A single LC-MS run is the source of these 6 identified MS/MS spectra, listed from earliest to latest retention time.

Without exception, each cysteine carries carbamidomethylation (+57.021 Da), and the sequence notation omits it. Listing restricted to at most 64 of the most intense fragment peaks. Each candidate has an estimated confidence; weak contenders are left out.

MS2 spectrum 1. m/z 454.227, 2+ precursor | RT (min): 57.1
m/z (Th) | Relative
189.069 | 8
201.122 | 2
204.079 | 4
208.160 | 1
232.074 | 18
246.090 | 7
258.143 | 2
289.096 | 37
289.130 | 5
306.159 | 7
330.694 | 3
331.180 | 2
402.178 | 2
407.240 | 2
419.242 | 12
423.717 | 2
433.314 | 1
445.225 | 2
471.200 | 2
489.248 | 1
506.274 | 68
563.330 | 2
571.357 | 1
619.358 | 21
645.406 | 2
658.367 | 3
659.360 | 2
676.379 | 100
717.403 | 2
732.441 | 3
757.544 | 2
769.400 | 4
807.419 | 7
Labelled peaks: 676.379 is y6, 506.274 is y4, 289.096 is b3, 619.358 is y5, 232.074 is b2, 419.242 is y3, 189.069 is internal MG, 306.159 is y2, 807.419 is y7, 289.130 is y2-NH3, 204.079 is a2, 658.367 is y6-H2O, 445.225 is precursor-H2O²⁺, 201.122 is internal LS, 402.178 is b4, 258.143 is internal GLS, 471.200 is b5-H2O, 489.248 is y4-NH3
Possible peptides: {"[Carbamyl]-GMGLSLMR": 0.99}
Calculated monoisotopic mass: 906.4415 Da | Protein's organism: Homo sapiens | Observed mass: 906.439 Da | Order not shown by the fragments: M7-R8

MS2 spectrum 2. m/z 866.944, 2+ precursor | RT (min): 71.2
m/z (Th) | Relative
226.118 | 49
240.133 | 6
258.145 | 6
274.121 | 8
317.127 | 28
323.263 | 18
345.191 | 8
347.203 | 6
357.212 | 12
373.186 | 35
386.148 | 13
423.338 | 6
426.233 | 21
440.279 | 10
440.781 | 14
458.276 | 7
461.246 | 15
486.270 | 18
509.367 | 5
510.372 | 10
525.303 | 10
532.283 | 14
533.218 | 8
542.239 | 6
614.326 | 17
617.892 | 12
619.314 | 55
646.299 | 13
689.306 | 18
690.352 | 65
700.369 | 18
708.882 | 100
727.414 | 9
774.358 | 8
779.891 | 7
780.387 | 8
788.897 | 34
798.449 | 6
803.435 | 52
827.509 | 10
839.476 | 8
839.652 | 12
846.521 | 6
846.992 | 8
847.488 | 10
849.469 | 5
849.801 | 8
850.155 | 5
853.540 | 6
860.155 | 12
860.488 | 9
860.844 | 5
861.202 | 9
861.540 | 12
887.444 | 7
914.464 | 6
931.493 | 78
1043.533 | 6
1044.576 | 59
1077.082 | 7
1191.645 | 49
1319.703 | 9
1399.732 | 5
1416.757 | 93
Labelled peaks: 708.882 is y13²⁺, 1416.757 is y13, 931.493 is y9, 690.352 is y7, 1044.576 is y10, 619.314 is y6, 803.435 is y8, 226.118 is internal PQ, 1191.645 is y11, 373.186 is internal PQF, 788.897 is y14²⁺, 317.127 is b2, 486.270 is internal PQFL, 700.369 is y13-NH3²⁺, 689.306 is b5, 614.326 is internal PQFLQ, 461.246 is y4, 532.283 is y5, 386.148 is internal CPQ, 727.414 is internal PQFLQL, 1319.703 is y12, 533.218 is internal CPQF, 780.387 is y14-NH3²⁺, 779.891 is y14-H2O²⁺, 914.464 is y9-NH3, 347.203 is y3, 542.239 is b4, 1043.533 is b8, 1399.732 is y13-NH3
Possible peptides: {"[Carbamyl]-LCPQFLQLASANTAR": 0.99}
Calculated monoisotopic mass: 1731.8726 Da | Protein's organism: Homo sapiens | Observed mass: 1731.873 Da | Order not shown by the fragments: T13-R15

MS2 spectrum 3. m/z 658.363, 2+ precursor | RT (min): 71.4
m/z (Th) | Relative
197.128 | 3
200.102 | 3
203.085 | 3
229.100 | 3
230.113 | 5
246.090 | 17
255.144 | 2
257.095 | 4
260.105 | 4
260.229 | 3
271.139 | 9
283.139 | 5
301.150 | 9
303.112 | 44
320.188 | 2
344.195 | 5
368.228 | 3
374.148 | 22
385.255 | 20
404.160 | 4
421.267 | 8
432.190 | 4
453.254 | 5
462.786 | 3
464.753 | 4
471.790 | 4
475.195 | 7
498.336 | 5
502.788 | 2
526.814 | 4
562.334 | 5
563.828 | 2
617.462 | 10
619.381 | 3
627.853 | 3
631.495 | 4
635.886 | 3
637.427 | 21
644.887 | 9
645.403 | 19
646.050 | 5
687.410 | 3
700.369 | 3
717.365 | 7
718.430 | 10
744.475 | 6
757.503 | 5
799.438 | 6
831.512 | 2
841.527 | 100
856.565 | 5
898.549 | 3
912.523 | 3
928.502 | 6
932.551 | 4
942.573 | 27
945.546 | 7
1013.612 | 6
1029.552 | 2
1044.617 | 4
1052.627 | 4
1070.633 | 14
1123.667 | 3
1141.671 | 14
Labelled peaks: 841.527 is y7, 303.112 is b3, 942.573 is y8, 374.148 is b4, 385.255 is y3, 645.403 is y5, 246.090 is b2, 1141.671 is y11, 1070.633 is y10, 301.150 is internal AGAT, 421.267 is y7²⁺, 475.195 is b5, 744.475 is y6, 1013.612 is y9, 498.336 is y4, 562.334 is y11-H2O²⁺, 230.113 is internal GAT, 344.195 is internal PVF, 1052.627 is y10-H2O, 471.790 is y8²⁺, 526.814 is y10-H2O²⁺, 368.228 is y3-NH3, 462.786 is y8-H2O²⁺, 197.128 is internal PV, 200.102 is internal AGA, 1123.667 is y11-H2O
Possible peptides: {"[Carbamyl]-MAGATPVFIPLR": 0.99}
Calculated monoisotopic mass: 1314.7118 Da | Protein's organism: Homo sapiens | Observed mass: 1314.711 Da | Order not shown by the fragments: P10-R12

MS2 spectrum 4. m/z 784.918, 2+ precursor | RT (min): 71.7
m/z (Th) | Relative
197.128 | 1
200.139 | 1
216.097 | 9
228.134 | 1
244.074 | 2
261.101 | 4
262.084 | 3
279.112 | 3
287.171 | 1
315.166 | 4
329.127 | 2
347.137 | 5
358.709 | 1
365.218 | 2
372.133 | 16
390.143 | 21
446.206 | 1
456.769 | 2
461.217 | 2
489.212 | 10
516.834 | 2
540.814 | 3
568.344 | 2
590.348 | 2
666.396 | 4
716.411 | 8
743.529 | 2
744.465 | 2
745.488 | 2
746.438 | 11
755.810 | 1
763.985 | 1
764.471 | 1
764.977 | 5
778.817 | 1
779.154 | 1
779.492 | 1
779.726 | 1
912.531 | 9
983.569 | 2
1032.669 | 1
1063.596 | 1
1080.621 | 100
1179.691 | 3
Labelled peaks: 1080.621 is y10, 390.143 is b3, 372.133 is b3-H2O, 489.212 is b4, 216.097 is internal SQ, 912.531 is y8, 716.411 is y6, 315.166 is internal SQV, 262.084 is b2, 1179.691 is y11, 540.814 is y10²⁺, 244.074 is b2-H2O, 456.769 is y8²⁺, 983.569 is y9, 365.218 is internal VPAP, 461.217 is a4, 590.348 is y11²⁺, 197.128 is internal VP, 1063.596 is y10-NH3, 200.139 is internal QV-CO, 228.134 is internal QV
Possible peptides: {"[Carbamyl]-MSQVPAPVPLMSLR": 0.90}
Calculated monoisotopic mass: 1567.8215 Da | Protein's organism: Homo sapiens | Observed mass: 1567.821 Da | Order not shown by the fragments: M1-S2, P7-V8, P9-R14

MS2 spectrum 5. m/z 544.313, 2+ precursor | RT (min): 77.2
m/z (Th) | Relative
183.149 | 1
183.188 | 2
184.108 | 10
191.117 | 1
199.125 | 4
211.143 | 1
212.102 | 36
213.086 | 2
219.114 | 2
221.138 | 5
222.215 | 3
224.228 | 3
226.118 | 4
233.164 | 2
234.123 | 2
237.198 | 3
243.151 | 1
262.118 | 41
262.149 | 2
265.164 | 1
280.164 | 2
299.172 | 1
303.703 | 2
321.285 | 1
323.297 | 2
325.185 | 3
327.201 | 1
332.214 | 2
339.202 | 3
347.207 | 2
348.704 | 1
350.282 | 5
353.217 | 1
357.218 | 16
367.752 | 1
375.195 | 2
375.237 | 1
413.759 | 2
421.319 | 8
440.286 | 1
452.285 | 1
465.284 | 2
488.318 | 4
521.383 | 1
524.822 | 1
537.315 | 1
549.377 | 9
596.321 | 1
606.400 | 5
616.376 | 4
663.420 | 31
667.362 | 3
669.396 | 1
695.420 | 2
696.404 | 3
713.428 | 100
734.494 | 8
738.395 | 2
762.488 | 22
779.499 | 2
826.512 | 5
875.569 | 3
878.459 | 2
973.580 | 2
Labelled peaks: 713.428 is y6, 262.118 is b2, 357.218 is y6²⁺, 826.512 is y7, 488.318 is y4, 226.118 is internal PQ, 616.376 is y5, 339.202 is internal IPQ, 696.404 is y6-NH3, 973.580 is y8, 347.207 is a3, 234.123 is a2, 262.149 is y2, 695.420 is y6-H2O, 413.759 is y7²⁺, 211.143 is internal IP, 348.704 is y6-NH3²⁺, 452.285 is internal IPQL, 375.237 is y3, 183.149 is internal IP-CO
Possible peptides: {"[Carbamyl]-AFIPQLLSR": 0.99}
Calculated monoisotopic mass: 1086.6186 Da | Protein's organism: Homo sapiens | Observed mass: 1086.611 Da | Order not shown by the fragments: S8-R9

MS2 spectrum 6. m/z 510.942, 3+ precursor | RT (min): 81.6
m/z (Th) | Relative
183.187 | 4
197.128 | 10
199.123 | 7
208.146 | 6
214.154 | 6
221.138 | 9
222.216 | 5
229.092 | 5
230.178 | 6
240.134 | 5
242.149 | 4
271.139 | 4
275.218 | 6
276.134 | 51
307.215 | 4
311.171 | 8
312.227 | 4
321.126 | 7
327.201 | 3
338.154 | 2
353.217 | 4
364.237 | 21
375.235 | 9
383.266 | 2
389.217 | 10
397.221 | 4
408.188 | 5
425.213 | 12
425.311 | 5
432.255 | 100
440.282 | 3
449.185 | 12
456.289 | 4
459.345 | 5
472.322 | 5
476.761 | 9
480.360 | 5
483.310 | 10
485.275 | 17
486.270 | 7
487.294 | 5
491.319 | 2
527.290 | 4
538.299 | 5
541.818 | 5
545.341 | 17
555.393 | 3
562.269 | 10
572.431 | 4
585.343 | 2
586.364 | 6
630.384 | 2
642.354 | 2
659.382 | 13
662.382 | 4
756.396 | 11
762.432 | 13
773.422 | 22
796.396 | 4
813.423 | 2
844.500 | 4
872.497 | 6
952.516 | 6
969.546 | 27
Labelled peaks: 432.255 is y4, 276.134 is internal FQ, 969.546 is y9, 773.422 is y7, 545.341 is y5, 485.275 is y9²⁺, 659.382 is y6, 449.185 is b3, 425.213 is internal PVNN, 756.396 is y7-NH3, 562.269 is b4, 389.217 is internal FQL, 197.128 is internal PV, 375.235 is y3, 476.761 is y9-NH3²⁺, 311.171 is internal PVN, 321.126 is b2, 486.270 is internal FQLP, 872.497 is y8, 214.154 is internal QL-CO, 952.516 is y9-NH3, 541.818 is y10²⁺, 538.299 is internal PVNNL, 229.092 is internal NN, 242.149 is internal QL, 642.354 is y6-NH3
Possible peptides: {"[Acetyl]-MFQLPVNNLGSLR": 0.99}
Calculated monoisotopic mass: 1529.8024 Da | Protein's organism: Homo sapiens | Observed mass: 1529.804 Da | Order not shown by the fragments: M1-F2, S11-R13

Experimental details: Material from Homo sapiens was analysed. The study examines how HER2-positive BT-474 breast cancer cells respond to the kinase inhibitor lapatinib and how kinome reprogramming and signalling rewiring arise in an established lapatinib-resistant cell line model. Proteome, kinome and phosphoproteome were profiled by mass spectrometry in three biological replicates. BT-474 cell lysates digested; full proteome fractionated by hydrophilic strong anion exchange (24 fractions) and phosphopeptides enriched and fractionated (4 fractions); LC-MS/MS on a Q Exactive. Sample conditions: strain: BT-474; material: cultured breast cancer cells; extract: full proteome, hydrophilic strong anion exchange fractionation; fraction: 1. The proteins were cleaved with trypsin. The technique used to fragment the peptides was HCD.